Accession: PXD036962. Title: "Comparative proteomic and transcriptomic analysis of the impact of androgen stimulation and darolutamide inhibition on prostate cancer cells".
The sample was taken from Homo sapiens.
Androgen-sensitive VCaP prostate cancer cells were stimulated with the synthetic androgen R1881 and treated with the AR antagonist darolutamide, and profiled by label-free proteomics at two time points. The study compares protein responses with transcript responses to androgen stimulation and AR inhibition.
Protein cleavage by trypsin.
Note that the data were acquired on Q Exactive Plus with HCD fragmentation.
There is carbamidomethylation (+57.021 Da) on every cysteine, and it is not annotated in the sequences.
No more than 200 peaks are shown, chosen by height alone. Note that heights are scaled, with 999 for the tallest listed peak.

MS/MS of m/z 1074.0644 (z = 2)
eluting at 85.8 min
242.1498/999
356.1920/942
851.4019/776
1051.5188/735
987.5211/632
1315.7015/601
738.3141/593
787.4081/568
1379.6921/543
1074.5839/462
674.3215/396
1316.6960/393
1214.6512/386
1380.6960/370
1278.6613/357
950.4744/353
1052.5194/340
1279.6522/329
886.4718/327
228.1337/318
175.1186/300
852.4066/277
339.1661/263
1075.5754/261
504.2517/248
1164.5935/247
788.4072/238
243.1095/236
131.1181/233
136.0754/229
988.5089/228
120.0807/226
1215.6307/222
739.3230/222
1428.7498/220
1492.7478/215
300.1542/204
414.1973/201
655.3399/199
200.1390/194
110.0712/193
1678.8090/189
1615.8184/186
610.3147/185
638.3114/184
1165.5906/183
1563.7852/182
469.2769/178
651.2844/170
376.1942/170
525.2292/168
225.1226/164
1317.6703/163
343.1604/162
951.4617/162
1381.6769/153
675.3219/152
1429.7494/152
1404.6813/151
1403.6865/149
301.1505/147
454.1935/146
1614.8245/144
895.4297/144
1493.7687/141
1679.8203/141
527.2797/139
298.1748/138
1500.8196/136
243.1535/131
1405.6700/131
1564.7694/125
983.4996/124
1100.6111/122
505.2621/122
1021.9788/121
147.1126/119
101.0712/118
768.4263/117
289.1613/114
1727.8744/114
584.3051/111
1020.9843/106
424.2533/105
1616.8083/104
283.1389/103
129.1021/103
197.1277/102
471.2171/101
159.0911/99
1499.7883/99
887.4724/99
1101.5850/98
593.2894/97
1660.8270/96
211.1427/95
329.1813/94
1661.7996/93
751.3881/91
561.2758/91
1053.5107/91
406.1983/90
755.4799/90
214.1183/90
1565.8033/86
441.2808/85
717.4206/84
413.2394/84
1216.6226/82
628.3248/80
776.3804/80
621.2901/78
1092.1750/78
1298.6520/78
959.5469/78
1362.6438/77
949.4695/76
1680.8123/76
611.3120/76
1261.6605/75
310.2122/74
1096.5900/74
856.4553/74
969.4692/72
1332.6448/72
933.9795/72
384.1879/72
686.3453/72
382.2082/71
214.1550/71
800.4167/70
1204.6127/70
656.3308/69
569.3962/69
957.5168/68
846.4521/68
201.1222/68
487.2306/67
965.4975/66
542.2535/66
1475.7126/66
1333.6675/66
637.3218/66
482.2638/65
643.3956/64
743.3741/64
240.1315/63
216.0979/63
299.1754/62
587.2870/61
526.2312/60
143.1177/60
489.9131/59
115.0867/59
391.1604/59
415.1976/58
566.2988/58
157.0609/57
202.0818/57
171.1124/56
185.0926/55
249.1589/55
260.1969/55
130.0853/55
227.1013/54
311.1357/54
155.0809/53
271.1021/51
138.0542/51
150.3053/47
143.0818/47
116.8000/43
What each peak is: 175.1186 -> y1, 289.1613 -> y2, 376.1942 -> y3, 504.2517 -> y4, 651.2844 -> y5, 738.3141 -> y6, 851.4019 -> y7, 950.4744 -> y8, 1051.5188 -> y9, 1164.5935 -> y10, 1278.6613 -> y11, 1379.6921 -> y12, 242.1498 -> b2, 356.1920 -> b3, 469.2769 -> b4, 584.3051 -> b5, 655.3399 -> b6, 768.4263 -> b7, 983.4996 -> b9, 1096.5900 -> b10, 487.2306 -> y4-NH3, 587.2870 -> y5-CH4SO, 674.3215 -> y6-CH4SO, 787.4081 -> y7-CH4SO, 886.4718 -> y8-CH4SO, 987.5211 -> y9-CH4SO, 1100.6111 -> y10-CH4SO, 1214.6512 -> y11-CH4SO, 1315.7015 -> y12-CH4SO, 1362.6438 -> y12-NH3, 1660.8270 -> y15-H2O, 1661.7996 -> y15-NH3, 225.1226 -> b2-NH3, 339.1661 -> b3-NH3, 566.2988 -> b5-H2O, 637.3218 -> b6-H2O, 638.3114 -> b6-NH3, 751.3881 -> b7-NH3, 965.4975 -> b9-H2O, 214.1550 -> a2, 441.2808 -> a4, 200.1390 -> internal-NL-CO, 201.1222 -> internal-TV, 202.0818 -> internal-SN, 216.0979 -> internal-TN, 228.1337 -> internal-NL, 243.1095 -> internal-QN, 300.1542 -> internal-LDA, 329.1813 -> internal-LTN, 343.1604 -> internal-NLD, 413.2394 -> internal-LDAL, 414.1973 -> internal-NLDA, 471.2171 -> internal-QNLD, 101.0712 -> imm. Q, 243.1535 -> b2 M+1, 415.1976 -> internal-NLDA M+1, 675.3219 -> y6-CH4SO M+1, 739.3230 -> y6 M+1, 788.4072 -> y7-CH4SO M+1, 852.4066 -> y7 M+1, 887.4724 -> y8-CH4SO M+1, 1052.5194 -> y9 M+1, 1165.5906 -> y10 M+1, 1316.6960 -> y12-CH4SO M+1, 1380.6960 -> y12 M+1
Candidate peptides:
1) LQNLDALTNLTVLSM[Oxidation]QSNR (99%)
Theoretical neutral mass: 2146.1052 Da
Cleavages seen: 17 of 18
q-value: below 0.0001
From protein: Protein phosphatase 1 regulatory subunit 7 (PPP1R7, Q15435)
Organism: Homo sapiens
Order taken from the database: L1-Q2